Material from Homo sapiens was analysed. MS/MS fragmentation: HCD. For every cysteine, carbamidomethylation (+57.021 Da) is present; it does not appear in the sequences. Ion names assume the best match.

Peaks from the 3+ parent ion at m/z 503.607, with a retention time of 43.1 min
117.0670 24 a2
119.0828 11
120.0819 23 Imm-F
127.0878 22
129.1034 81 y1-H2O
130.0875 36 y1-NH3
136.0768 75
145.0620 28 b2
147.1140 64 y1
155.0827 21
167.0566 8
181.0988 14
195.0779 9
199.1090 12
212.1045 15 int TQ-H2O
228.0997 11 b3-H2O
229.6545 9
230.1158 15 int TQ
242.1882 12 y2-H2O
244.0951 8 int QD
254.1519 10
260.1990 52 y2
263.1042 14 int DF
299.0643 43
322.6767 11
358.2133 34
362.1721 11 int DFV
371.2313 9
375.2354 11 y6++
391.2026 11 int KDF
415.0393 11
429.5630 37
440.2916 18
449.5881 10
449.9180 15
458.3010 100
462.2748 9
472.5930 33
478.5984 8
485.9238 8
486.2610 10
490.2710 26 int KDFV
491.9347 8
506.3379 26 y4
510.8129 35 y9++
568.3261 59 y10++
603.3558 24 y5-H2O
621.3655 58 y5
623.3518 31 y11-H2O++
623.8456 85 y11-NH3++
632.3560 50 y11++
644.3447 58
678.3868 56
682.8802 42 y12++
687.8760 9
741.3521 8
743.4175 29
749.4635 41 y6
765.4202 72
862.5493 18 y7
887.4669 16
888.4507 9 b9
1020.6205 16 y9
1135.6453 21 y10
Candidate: GSTQDSAIKDFVLK (99%)
Molecular formula: C66H109N17O23 | Calculated mass: 1507.7882 Da | Explained intensity: 54% | Bonds covered: 10 of 13 | Source protein: Protein disulfide-isomerase A4 (PDIA4, P13667) | Observed mass: 1507.799 Da